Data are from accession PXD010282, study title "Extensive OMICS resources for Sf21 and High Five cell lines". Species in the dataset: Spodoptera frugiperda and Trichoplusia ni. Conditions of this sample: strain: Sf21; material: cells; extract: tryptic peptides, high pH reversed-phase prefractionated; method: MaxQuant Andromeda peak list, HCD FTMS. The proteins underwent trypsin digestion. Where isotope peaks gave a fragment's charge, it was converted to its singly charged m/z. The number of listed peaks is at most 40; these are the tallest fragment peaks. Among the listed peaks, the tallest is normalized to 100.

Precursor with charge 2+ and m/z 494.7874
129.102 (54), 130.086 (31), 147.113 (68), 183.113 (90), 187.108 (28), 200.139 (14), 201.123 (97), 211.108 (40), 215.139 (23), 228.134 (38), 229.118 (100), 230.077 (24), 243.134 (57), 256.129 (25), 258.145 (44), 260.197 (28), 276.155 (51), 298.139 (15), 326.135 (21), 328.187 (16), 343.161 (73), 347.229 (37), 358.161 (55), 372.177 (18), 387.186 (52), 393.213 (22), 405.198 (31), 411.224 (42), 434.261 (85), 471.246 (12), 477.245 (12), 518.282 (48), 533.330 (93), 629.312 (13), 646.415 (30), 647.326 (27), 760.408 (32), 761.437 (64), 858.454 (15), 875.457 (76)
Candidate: LNDIVSSLK
Confidence in the match: very strong, 99%
Formula: C43H77N11O15
Monoisotopic mass: 987.5601 Da
Intensity explained: 42%
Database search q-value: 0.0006
Taxon: Spodoptera frugiperda
Precursor neutral mass: 987.560 Da
Order taken from the database: L1-N2
Fragment assignments: 129.102 y1-18; 130.086 y1-17; 147.113 y1; 200.139 a2; 211.108 b2-17; 228.134 b2; 260.197 y2; 326.135 b3-17; 328.187 int DIV; 343.161 b3; 347.229 y3; 434.261 y4; 533.330 y5; 646.415 y6; 761.437 y7; 858.454 y8-17